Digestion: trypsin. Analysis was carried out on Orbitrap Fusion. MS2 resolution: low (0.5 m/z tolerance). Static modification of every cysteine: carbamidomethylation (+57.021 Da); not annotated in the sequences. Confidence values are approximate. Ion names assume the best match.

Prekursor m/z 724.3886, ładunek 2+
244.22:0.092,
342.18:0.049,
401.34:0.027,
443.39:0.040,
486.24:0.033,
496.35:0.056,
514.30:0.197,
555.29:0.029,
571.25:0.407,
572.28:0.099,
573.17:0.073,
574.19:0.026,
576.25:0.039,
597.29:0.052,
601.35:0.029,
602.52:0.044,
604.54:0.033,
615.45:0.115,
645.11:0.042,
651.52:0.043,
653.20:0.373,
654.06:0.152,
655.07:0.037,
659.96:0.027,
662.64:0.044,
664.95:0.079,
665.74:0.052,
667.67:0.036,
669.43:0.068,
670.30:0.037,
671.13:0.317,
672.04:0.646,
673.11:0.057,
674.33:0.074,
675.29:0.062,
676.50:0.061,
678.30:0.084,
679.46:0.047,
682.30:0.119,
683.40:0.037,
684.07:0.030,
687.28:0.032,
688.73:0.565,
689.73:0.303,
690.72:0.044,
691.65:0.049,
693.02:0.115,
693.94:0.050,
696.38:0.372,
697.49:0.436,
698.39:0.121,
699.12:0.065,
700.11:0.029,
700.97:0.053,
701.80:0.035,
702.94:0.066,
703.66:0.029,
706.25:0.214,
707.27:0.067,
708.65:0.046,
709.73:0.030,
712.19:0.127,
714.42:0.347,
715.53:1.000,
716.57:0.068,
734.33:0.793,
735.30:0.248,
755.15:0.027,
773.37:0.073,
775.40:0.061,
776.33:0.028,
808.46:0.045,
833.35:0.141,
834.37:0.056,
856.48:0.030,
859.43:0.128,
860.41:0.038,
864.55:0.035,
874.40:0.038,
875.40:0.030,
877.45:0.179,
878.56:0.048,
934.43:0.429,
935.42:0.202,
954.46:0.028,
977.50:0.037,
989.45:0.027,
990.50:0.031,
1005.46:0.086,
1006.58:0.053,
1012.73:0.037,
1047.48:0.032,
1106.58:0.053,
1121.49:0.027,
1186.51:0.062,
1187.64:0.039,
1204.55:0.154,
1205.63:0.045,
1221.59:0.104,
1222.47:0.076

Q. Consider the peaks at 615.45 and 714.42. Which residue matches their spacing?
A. The difference is 98.97, which corresponds to valine (V), residue mass 99.07.

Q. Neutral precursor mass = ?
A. 1446.763 Da, obtained as 2 × (m/z − 1.00728).

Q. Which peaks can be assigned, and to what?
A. 244.22 is y2 | 342.18 is b3 | 486.24 is a5 | 514.30 is b5 | 571.25 is y5 | 572.28 is y5 iso1 | 597.29 is b6-18 | 615.45 is b6 | 696.38 is b7-18 | 714.42 is b7 | 715.53 is prec-18(2+) | 734.33 is y6 | 735.30 is y6 iso1 | 833.35 is y7 | 834.37 is y7 iso1 | 859.43 is b8-18 | 860.41 is b8-18 iso1 | 877.45 is b8 | 878.56 is b8 iso1 | 934.43 is y8 | 935.42 is y8 iso1 | 1005.46 is y9 | 1006.58 is y9 iso1 | 1106.58 is y10 | 1186.51 is b11-18 | 1187.64 is b11-18 iso1 | 1204.55 is b11 | 1205.63 is b11 iso1 | 1221.59 is y11 | 1222.47 is y11 iso1

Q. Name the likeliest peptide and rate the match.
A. {"LLDTATVYPTEPK": "very strong, 99%"}

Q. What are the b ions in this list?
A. b3, b5, b6, b7, b8 and b11.

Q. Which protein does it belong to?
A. Tex family protein (PTZ04_10435, A0ABT5UP02), residues 339 to 351; the same sequence is also encoded elsewhere (other genes: 2).